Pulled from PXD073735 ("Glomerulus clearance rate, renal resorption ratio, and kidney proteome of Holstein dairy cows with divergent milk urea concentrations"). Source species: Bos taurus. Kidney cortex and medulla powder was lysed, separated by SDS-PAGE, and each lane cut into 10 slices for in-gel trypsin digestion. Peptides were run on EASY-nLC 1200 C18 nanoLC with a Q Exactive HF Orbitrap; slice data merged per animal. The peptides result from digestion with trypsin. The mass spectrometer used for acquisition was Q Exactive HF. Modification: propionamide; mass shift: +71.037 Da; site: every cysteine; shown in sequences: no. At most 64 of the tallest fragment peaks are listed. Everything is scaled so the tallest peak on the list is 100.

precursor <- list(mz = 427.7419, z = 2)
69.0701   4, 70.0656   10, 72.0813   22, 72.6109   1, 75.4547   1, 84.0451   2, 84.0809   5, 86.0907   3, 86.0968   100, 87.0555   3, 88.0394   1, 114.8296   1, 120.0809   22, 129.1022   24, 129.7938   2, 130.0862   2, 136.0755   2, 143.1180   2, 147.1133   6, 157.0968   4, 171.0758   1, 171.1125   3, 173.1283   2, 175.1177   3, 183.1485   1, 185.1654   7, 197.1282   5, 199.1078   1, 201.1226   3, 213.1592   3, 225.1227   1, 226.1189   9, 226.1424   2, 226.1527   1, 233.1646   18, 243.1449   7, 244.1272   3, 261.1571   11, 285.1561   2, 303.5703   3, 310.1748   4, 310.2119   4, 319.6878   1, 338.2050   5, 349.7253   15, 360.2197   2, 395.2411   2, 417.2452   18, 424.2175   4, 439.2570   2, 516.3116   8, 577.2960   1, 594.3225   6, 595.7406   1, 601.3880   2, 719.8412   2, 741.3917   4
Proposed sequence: LFLGYNK - very likely
Mods: none; Formula: C42H63N9O10; Theoretical neutral mass: 853.4698 Da; Mass error: -0.6 ppm; Backbone bonds with an ion: 5 of 6; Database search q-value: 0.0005; Protein's organism: Bos taurus; Order taken from the database: L3-G4
Interpreted peaks:
69.0701   4 = ?, 70.0656   10 = ?, 72.0813   22 = ?, 72.6109   1 = ?, 75.4547   1 = ?, 84.0451   2 = ?, 84.0809   5 = immonium K-NH3, 86.0907   3 = ?, 86.0968   100 = immonium L/I, 87.0555   3 = immonium N, 88.0394   1 = ?, 114.8296   1 = ?, 120.0809   22 = immonium F, 129.1022   24 = y1-H2O, 129.7938   2 = ?, 130.0862   2 = y1-NH3, 136.0755   2 = immonium Y, 143.1180   2 = int. LG-CO, 147.1133   6 = y1, 157.0968   4 = ?, 171.0758   1 = ?, 171.1125   3 = int. LG, 173.1283   2 = ?, 175.1177   3 = ?, 183.1485   1 = ?, 185.1654   7 = ?, 197.1282   5 = ?, 199.1078   1 = ?, 201.1226   3 = ?, 213.1592   3 = ?, 225.1227   1 = ?, 226.1189   9 = ?, 226.1424   2 = ?, 226.1527   1 = ?, 233.1646   18 = a2, 243.1449   7 = b2-H2O, 244.1272   3 = y2-NH3, 261.1571   11 = b2, 285.1561   2 = ?, 303.5703   3 = ?, 310.1748   4 = ?, 310.2119   4 = ?, 319.6878   1 = ?, 338.2050   5 = ?, 349.7253   15 = ?, 360.2197   2 = ?, 395.2411   2 = ?, 417.2452   18 = ?, 424.2175   4 = y3, 439.2570   2 = ?, 516.3116   8 = ?, 577.2960   1 = y5-NH3, 594.3225   6 = b5, 595.7406   1 = ?, 601.3880   2 = ?, 719.8412   2 = ?, 741.3917   4 = y6